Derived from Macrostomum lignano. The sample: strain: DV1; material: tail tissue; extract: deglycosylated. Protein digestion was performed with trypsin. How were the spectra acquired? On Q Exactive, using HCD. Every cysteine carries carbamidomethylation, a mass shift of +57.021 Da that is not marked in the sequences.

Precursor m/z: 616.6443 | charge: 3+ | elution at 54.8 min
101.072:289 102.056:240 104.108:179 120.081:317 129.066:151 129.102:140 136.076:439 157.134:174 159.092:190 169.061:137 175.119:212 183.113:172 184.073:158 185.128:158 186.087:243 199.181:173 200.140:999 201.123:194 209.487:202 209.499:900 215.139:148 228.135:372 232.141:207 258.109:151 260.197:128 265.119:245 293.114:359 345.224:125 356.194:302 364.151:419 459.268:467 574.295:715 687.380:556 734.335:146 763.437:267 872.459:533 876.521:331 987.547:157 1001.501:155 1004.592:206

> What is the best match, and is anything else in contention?
YEALAADLEGQIDNLGR
Confidence: 99%

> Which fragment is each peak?
101.072 is imm Q | 102.056 is imm E | 136.076 is imm Y | 175.119 is y1 | 232.141 is y2 | 258.109 is internal AAD | 265.119 is a2 | 293.114 is b2 | 345.224 is y3 | 364.151 is b3 | 459.268 is y4 | 574.295 is y5 | 687.380 is y6 | 734.335 is b7 | 872.459 is y8 | 1001.501 is y9

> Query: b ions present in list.
b2, b3 and b7.

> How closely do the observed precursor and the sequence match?
Theoretical m/z = 616.6426, thus error = +2.7 ppm.

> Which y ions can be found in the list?
y1, y2, y3, y4, y5, y6, y8 and y9.

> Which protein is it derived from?
Uncharacterized protein (BOX15_Mlig010720g2, A0A267EM05), residues 562 to 578 (other genes whose proteins hold it: 3).